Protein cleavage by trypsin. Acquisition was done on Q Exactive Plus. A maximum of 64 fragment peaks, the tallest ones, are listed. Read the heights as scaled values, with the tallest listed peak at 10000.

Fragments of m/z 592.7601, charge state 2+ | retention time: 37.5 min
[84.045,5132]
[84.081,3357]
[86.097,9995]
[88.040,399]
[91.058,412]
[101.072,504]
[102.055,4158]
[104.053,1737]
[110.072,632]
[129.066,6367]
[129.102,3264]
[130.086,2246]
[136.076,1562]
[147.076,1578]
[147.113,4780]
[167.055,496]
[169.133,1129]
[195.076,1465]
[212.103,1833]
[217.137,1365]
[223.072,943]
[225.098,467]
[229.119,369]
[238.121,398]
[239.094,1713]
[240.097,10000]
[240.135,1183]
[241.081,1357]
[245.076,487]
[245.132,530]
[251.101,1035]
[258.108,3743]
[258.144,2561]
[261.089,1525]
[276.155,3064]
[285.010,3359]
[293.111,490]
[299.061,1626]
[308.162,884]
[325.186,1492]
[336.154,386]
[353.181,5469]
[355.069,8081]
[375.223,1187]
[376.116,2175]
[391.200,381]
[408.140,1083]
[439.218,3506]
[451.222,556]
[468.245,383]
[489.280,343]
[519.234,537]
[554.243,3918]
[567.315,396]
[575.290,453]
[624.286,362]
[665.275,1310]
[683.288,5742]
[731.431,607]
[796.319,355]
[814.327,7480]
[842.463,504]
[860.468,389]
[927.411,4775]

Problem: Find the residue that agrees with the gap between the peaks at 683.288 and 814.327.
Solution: The observed gap, 131.039, agrees with the residue mass of methionine (M), 131.040.

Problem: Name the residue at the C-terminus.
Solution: Lysine [K].

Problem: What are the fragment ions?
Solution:
240.10  b2-H2O+
86.10  imm. L/I
814.33  y6+
683.29  y5+
353.18  b3-H2O+
84.05  imm. E-H2O
147.11  y1+
927.41  y7+
102.06  a1+
554.24  y4+
258.11  b2+
439.22  y3+
84.08  imm. K-NH3
129.10  y1-H2O+
276.16  y2+
258.14  y2-H2O+
130.09  y1-NH3+
376.12  int(MED)
104.05  imm. M
136.08  imm. Y
261.09  int(ME)
217.14  int(LM-CO)
241.08  b2-NH3+
665.28  y5-H2O+
408.14  int(EDY)
519.23  y8-H2O++
245.13  int(LM)
101.07  imm. Q
293.11  int(YE)
245.08  int(ED)
88.04  imm. D
796.32  y6-H2O+

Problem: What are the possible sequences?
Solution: EQLMEDYEK (firm, 99%)

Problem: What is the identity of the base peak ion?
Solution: Identity of m/z 240.097: b2-H2O+ - the first 2 residues (EQ), charge 1+ after loss of water.

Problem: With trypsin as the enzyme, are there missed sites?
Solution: None.

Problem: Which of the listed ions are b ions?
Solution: b2.